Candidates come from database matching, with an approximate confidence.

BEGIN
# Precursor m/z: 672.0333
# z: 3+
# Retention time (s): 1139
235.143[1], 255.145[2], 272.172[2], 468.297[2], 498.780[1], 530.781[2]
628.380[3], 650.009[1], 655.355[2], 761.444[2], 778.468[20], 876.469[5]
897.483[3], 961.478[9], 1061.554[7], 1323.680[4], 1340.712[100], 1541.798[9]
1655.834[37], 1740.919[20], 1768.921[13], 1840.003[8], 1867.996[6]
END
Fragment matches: 655.355 (b6), 1541.798 (b14), 1655.834 (b15), 1768.921 (b16), 1867.996 (b17), 1840.003 (y17-H2O), 1740.919 (a16)
Best hit: RAQEAVVNGRPFSENLVK, fairly confident, 90%
Mods: none
Chemical formula: C87H144N28O27
Share of listed intensity explained: 37%
Cleavages seen: 5 of 17
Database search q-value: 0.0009
Protein: ATP synthase gamma chain, chloroplastic (ATPC, P12113)
Protein positions: 67-84
Stretches of unproven order: R1-V6, V7-E14

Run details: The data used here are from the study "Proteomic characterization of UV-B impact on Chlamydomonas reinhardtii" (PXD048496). The sample derives from Chlamydomonas reinhardtii. Cells disrupted with glass beads; membrane-enriched pellet solubilized in SDS/Laemmli, stacked in NuPAGE gel, in-gel trypsin digestion; nanoLC-MS/MS on a C18 column with 120-min gradient, Q Exactive HF, label-free. Cleavage enzyme: trypsin. These spectra were measured on Q Exactive HF.